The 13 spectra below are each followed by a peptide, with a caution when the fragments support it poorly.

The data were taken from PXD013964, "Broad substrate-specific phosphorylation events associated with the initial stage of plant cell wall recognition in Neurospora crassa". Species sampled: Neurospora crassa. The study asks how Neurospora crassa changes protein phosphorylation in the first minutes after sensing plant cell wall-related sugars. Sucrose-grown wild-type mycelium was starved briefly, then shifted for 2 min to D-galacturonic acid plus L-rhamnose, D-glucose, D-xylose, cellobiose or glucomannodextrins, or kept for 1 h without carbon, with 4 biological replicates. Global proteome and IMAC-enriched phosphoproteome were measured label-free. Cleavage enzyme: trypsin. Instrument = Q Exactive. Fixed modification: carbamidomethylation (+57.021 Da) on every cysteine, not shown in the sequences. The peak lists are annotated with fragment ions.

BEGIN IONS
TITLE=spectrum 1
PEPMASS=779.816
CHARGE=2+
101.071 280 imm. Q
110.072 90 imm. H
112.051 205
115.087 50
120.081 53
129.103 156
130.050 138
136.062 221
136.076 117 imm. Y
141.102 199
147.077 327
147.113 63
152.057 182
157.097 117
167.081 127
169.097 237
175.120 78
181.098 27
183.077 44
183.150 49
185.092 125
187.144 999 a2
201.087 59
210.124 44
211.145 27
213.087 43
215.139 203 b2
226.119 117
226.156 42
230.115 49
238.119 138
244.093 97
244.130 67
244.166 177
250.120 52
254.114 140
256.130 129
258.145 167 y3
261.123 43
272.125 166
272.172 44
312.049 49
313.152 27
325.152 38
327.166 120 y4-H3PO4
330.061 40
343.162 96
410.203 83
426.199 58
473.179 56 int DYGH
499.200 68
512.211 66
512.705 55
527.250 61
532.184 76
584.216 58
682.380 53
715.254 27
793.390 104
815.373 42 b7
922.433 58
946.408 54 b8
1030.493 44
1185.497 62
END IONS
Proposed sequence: TLQDYGHMSTS(ph)PAA
Match probability: 75%
Alternatives: TLQDYGHMS(ph)TSPAA - 10%
Same sequence; the site is what is uncertain.
Source protein: Homocysteine S-methyltransferase (NCU00799, Q7SFT2); Organism: Neurospora crassa

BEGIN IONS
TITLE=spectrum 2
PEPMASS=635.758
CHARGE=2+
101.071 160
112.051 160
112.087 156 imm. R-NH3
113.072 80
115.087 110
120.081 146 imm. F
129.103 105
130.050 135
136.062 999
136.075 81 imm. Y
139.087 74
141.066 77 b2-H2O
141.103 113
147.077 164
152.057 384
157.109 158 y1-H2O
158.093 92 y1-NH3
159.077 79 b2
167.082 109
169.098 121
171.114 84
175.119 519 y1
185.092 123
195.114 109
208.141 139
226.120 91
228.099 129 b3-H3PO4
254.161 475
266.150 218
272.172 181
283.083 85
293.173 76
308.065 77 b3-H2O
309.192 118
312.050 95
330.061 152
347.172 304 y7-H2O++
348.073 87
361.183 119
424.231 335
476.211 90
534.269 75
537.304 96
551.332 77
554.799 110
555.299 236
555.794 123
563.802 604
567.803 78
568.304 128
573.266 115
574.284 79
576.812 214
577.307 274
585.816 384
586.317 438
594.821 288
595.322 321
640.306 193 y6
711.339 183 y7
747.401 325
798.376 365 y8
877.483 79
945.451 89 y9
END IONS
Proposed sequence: SAS(ph)FSAGSGYTR
Match probability: 55%
Alternatives: S(ph)ASFSAGSGYTR - 40%
Same sequence; the site is what is uncertain.
Source protein: Uncharacterized protein (NCU02656, Q7SH72); Organism: Neurospora crassa

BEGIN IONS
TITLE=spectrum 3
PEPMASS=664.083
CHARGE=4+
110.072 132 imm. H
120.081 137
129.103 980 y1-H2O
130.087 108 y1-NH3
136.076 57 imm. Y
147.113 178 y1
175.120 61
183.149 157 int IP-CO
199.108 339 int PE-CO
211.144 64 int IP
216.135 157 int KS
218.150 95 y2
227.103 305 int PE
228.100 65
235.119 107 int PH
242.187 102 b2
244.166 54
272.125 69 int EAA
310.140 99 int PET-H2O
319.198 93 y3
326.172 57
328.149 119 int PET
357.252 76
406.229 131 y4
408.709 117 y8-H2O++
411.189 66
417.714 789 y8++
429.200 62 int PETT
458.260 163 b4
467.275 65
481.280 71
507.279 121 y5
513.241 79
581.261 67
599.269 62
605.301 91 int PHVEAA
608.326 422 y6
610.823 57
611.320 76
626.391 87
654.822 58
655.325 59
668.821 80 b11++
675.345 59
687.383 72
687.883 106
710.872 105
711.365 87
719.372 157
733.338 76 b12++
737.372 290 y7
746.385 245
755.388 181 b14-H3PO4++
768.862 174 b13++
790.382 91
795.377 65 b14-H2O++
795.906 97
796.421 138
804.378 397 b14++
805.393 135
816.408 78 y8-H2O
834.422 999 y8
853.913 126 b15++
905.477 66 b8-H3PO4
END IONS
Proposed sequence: KLTDYKSS(ph)PHVEAAVIPETTSTAK
Match probability: 70%
Alternatives: KLTDYKS(ph)SPHVEAAVIPETTSTAK - 25%
Same sequence; the site is what is uncertain.
Source protein: 3-isopropylmalate dehydratase (leu-2, Q7RZ87); Organism: Neurospora crassa

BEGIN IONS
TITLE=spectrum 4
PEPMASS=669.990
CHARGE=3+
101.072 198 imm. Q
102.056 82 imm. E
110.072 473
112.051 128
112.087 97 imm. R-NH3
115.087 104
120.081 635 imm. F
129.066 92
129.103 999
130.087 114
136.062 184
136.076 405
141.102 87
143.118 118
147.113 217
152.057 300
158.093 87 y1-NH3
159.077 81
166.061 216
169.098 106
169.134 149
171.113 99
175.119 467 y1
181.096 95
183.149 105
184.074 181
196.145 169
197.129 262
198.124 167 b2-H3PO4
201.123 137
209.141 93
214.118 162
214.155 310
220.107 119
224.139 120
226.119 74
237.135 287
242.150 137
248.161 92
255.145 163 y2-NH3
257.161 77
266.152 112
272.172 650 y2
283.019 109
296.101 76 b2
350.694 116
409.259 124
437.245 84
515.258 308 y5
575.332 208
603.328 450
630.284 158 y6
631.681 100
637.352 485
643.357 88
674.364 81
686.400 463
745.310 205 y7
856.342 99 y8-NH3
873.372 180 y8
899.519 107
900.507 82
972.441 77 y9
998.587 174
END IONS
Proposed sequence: KS(ph)PVKPTFAVQDDGGEPR
Match probability: 90%
Modified residues: phosphorylation on S2; Molecular formula: C84H135N24O31P; Source protein: Altered inheritance of mitochondria protein 21 (NCU04757, Q7S696); Organism: Neurospora crassa; Residues the ladder does not order: K1-S2, P3-A9, G14-E16

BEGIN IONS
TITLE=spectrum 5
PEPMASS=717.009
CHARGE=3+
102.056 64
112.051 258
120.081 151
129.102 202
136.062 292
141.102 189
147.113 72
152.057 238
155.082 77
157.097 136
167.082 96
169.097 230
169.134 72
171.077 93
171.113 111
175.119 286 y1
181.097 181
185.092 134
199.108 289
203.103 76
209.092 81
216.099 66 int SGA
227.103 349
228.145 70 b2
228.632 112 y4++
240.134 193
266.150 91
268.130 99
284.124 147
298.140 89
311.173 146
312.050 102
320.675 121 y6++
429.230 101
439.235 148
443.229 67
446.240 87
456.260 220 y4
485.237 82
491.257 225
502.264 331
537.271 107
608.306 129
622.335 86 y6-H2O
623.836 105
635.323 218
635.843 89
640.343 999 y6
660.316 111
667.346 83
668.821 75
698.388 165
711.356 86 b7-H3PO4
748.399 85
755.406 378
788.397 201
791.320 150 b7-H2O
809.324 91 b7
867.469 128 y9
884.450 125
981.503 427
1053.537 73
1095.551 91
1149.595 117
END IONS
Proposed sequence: RAT(ph)QQGSPTSTSGAVPSPPSR
Match probability: 65%
Alternatives: RATQQGS(ph)PTSTSGAVPSPPSR - 20%
Same sequence; the site is what is uncertain.
Source protein: Serine/threonine-protein kinase apg-1 (apg-1, Q7RX99); Organism: Neurospora crassa

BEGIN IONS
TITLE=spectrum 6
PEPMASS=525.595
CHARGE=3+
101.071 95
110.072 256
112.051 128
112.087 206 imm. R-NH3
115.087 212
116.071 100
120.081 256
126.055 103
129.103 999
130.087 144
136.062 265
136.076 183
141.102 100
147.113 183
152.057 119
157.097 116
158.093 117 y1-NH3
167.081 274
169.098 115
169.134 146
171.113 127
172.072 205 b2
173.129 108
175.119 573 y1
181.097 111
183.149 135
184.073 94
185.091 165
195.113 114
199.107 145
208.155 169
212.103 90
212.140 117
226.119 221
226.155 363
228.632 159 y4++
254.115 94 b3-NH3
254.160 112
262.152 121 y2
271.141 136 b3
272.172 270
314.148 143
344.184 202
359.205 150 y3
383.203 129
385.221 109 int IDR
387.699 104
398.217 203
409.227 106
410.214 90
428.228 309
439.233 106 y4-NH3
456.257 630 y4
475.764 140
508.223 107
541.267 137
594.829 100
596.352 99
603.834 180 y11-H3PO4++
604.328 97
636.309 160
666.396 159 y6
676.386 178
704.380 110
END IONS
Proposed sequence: NGVIDRSS(ph)PLPPSR
Match probability: 90%
Alternatives: NGVIDRS(ph)SPLPPSR - 10%
Same sequence; the site is what is uncertain.
Modified residues: phosphorylation on S8; Molecular formula: C63H108N21O24P; Source protein: Zinc finger PHD-type domain-containing protein (NCU09388, Q7SCV6); Organism: Neurospora crassa; Residues the ladder does not order: N1-G2, I4-S8, P9-L10

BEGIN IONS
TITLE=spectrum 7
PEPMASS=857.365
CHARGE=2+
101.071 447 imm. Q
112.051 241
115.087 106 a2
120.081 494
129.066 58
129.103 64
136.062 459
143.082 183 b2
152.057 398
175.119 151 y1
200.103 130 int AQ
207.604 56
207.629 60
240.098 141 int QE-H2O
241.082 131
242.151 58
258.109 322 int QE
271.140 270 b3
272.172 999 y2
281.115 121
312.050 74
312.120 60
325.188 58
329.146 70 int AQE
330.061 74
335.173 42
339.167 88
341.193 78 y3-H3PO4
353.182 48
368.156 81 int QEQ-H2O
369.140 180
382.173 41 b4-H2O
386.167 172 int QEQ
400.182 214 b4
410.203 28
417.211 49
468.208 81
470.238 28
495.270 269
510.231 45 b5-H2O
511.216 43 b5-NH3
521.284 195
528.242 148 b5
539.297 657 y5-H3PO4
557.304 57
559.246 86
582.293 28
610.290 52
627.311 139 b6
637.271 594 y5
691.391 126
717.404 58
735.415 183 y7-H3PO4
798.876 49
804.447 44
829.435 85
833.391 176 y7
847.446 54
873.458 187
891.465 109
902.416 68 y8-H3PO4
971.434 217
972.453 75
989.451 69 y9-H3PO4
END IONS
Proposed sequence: AAQEQVSS(ph)PVPTS(ph)PR
Match probability: 90%
Alternatives: AAQEQVS(ph)SPVPTS(ph)PR - 10%
Same sequence; the site is what is uncertain.
Modified residues: phosphorylation on S8 and phosphorylation on S13; Molecular formula: C65H110N20O30P2; Source protein: Putative zinc-finger domain-containing protein (NCU00550, V5IRF7); Organism: Neurospora crassa; Residues the ladder does not order: S7-S8, P9-V10, P11-S13

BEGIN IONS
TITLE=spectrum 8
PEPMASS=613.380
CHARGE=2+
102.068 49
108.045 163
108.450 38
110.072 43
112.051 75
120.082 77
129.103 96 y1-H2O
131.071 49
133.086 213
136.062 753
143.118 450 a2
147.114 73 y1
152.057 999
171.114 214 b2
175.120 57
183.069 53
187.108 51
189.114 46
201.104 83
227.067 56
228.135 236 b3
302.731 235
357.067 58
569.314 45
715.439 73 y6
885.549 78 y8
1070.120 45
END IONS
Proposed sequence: GIGLAVVQDLLK
Match probability: 90%
Modified residues: none; Molecular formula: C56H100N14O16; Source protein: Short chain dehydrogenase (NCU02018, Q7SFL4); Organism: Neurospora crassa; Residues the ladder does not order: G1-I2, A5-V6, V7-L11

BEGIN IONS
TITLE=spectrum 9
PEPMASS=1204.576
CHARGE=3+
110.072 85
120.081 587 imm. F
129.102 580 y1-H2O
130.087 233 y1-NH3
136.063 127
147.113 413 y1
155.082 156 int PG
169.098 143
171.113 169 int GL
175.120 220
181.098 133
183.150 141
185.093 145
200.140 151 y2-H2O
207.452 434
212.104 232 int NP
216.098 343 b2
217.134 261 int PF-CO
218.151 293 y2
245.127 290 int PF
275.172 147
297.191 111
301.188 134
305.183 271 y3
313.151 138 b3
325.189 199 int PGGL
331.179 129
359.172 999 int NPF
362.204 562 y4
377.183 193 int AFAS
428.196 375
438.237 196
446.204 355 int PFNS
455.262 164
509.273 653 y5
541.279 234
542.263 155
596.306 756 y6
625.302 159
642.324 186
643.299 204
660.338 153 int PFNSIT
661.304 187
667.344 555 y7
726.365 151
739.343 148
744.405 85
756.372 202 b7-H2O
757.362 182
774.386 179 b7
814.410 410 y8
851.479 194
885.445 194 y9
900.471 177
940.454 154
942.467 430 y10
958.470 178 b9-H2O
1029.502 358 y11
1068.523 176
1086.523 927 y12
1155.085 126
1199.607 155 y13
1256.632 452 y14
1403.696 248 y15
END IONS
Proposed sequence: TNPFNSITTPGGLVS(ph)PTAGASSAFGLGSGAFASFGSAK
Match probability: 45%
Alternatives: TNPFNSITT(ph)PGGLVSPTAGASSAFGLGSGAFASFGSAK - 40%; TNPFNSIT(ph)TPGGLVSPTAGASSAFGLGSGAFASFGSAK - 5%
Same sequence; the site is what is uncertain.
Source protein: Translation initiation factor eIF4E3 (NCU09546, Q7S2B5); Organism: Neurospora crassa

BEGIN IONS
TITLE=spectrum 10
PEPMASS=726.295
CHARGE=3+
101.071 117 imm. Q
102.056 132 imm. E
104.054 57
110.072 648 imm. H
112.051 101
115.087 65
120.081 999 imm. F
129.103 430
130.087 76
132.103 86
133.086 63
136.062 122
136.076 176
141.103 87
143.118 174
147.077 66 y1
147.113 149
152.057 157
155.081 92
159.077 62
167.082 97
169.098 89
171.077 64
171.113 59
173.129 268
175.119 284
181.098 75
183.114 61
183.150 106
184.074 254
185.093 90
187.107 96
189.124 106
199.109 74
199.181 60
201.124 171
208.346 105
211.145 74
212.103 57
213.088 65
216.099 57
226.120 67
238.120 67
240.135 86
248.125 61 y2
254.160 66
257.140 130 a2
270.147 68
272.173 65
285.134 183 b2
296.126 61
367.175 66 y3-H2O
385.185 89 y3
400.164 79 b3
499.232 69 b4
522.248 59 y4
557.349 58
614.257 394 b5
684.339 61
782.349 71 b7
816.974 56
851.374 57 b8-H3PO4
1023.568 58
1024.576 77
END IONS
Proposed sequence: HFDVDPAS(ph)LS(ph)PESIHHTQ
Match probability: 70%
Alternatives: HFDVDPASLS(ph)PES(ph)IHHTQ - 15%; HFDVDPAS(ph)LSPES(ph)IHHTQ - 10%
Same sequence; the site is what is uncertain.
Source protein: Homeobox domain-containing protein (kal-1, Q7S7W0); Organism: Neurospora crassa

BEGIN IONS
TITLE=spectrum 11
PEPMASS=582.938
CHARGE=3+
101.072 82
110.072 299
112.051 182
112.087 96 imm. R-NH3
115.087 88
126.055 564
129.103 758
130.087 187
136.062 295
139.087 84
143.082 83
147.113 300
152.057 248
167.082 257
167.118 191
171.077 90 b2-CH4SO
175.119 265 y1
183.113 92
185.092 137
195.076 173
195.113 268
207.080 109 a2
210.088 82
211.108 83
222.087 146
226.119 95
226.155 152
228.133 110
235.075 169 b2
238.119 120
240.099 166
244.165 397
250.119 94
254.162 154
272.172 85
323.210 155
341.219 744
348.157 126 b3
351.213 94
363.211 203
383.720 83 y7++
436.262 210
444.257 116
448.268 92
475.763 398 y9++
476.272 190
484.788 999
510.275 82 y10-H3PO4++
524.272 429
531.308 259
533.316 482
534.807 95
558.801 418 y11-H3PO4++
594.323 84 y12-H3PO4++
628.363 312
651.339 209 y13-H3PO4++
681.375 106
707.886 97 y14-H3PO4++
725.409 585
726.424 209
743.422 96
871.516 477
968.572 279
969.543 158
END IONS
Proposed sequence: M(ox)SLNAPS(ph)PSPGPRPSR
Match probability: 90%
Modified residues: oxidation on M1 and phosphorylation on S7; Molecular formula: C69H116N23O26PS; Source protein: Dynactin, 150 kDa isoform (ro-3, Q01397); Organism: Neurospora crassa; Residues the ladder does not order: M1-S2, N4-S7, P8-S9, P10-S15

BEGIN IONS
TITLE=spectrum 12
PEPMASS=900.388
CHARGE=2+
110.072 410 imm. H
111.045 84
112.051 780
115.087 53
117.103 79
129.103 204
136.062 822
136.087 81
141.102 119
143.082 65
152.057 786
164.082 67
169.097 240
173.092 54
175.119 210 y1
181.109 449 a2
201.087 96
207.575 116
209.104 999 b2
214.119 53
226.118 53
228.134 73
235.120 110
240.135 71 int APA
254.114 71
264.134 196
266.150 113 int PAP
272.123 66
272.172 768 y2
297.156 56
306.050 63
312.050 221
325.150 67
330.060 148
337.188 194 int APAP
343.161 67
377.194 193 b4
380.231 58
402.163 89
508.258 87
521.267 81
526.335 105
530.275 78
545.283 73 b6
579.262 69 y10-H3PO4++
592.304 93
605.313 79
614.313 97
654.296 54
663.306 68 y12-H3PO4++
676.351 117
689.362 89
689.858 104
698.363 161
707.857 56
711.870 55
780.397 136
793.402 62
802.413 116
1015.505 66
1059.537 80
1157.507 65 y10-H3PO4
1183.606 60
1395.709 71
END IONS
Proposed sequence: HAPAPAPHLS(ph)SNTS(ph)PR
Match probability: 50%
Alternatives: HAPAPAPHLSS(ph)NTS(ph)PR - 25%; HAPAPAPHLSSNT(ph)S(ph)PR - 5%; HAPAPAPHLS(ph)S(ph)NTSPR - 5%
Same sequence; the site is what is uncertain.
Source protein: Bromodomain protein-3 (bdp-3, V5IPQ4); Organism: Neurospora crassa

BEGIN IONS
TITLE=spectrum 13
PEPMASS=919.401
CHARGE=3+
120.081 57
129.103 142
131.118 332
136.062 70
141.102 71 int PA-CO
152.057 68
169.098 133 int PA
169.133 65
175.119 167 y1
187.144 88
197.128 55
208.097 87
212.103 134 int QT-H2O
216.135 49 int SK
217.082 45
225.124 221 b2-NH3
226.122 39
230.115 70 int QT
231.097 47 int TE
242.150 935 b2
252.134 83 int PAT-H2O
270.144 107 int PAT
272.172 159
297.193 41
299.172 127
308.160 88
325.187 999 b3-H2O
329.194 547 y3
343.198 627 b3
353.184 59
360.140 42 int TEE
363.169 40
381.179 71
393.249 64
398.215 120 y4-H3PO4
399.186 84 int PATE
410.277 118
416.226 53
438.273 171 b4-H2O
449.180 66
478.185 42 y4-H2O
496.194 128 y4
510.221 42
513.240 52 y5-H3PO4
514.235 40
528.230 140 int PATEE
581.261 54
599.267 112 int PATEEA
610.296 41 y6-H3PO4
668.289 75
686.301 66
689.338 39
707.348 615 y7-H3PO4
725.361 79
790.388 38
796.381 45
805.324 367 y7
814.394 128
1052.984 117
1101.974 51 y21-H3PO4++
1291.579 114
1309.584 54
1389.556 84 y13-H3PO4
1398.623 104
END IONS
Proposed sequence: LQTIPATEEASKPSGMET(ph)PPDS(ph)PGR
Match probability: 60%
Alternatives: LQTIPATEEAS(ph)KPSGMETPPDS(ph)PGR - 20%; LQTIPAT(ph)EEASKPSGMETPPDS(ph)PGR - 5%
Same sequence; the site is what is uncertain.
Source protein: ubiquitinyl hydrolase 1 (NCU00480, Q7RWU7); Organism: Neurospora crassa